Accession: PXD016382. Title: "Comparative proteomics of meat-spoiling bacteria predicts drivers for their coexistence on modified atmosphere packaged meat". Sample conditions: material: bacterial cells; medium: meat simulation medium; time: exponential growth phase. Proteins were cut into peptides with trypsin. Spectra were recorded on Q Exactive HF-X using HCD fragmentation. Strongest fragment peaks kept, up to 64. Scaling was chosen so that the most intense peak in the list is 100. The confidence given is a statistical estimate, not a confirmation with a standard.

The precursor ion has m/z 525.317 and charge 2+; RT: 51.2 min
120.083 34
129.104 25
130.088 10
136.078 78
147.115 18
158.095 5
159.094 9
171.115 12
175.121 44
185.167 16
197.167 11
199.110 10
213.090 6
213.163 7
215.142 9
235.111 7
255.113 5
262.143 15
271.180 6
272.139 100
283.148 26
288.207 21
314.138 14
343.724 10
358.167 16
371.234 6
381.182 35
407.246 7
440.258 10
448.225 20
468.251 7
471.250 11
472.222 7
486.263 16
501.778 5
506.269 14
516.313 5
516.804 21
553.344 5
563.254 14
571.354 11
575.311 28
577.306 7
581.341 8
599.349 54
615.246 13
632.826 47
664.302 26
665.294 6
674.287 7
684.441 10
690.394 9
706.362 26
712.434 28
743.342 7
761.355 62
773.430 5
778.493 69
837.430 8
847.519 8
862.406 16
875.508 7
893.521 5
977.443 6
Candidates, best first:
#1 RN[+0.9840]LLTYLR: 0.99
PTMs: deamidation on N2; Formula: C47H80N14O13; Monoisotopic mass: 1048.6029 Da; Share of listed intensity explained: 32%; Cleavages seen: 4 of 7; Taxon: Brochothrix thermosphacta; Precursor neutral mass: 1048.619 Da; Order taken from the database: L3-Y6
Assigned peaks: Y immonium 136.08 | y1-NH3 158.10 | y1 175.12 | b2-NH3 255.11 | y2-NH3 271.18 | b2 272.14 | y2 288.21 | precursor-H2O++ 516.31 | precursor-NH3++ 516.80 | y6 778.49 | a7 847.52 | b7 875.51 | y7 893.52